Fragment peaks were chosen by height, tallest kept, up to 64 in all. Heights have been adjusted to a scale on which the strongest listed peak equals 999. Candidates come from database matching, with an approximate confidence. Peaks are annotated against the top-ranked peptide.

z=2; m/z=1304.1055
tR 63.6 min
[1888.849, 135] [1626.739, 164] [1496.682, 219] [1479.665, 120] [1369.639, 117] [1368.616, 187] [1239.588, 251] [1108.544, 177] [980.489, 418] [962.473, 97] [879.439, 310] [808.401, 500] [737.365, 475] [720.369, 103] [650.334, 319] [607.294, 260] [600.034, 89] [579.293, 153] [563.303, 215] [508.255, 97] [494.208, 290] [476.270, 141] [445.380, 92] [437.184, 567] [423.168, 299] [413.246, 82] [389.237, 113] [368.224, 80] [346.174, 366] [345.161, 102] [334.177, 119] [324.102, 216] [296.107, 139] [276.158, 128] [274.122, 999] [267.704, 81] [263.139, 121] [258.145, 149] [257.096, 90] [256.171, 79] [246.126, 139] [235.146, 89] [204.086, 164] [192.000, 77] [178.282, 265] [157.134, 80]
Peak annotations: [(246.126, "a2"), (258.145, "y2-H2O"), (263.139, "int. YV"), (274.122, "b2"), (276.158, "y2"), (296.107, "int. C(cam)Y-CO"), (324.102, "int. C(cam)Y"), (334.177, "int. YVA"), (389.237, "y3"), (423.168, "int. C(cam)YV"), (437.184, "b3"), (476.270, "y4"), (494.208, "int. C(cam)YVA"), (563.303, "y5"), (579.293, "a5"), (607.294, "b5"), (650.334, "y6"), (720.369, "b6"), (737.365, "y7"), (808.401, "y8"), (879.439, "y9"), (962.473, "y10-H2O"), (980.489, "y10"), (1108.544, "y11"), (1368.616, "b11"), (1479.665, "y14-NH3"), (1496.682, "y14")]
Sequence: LC(cam)YVALDFEQEMQTAASSSSLEK (moderate, 75%); LC(cam)YVALDFEQEMQTAASSSSIEK (very weak, 20%)
Leucine and isoleucine cannot be told apart here.

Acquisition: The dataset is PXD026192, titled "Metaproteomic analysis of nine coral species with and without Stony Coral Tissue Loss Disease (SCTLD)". Coral skeleton with tissue was lysed in 5% SDS by brushing and tip sonication, then reduced (DTT), alkylated (CAA) and trypsin-digested on micro S-traps; label-free bottom-up LC-MS/MS on an Orbitrap Fusion Lumos. Digest: trypsin. Measurements were performed with Orbitrap Fusion Lumos as the instrument.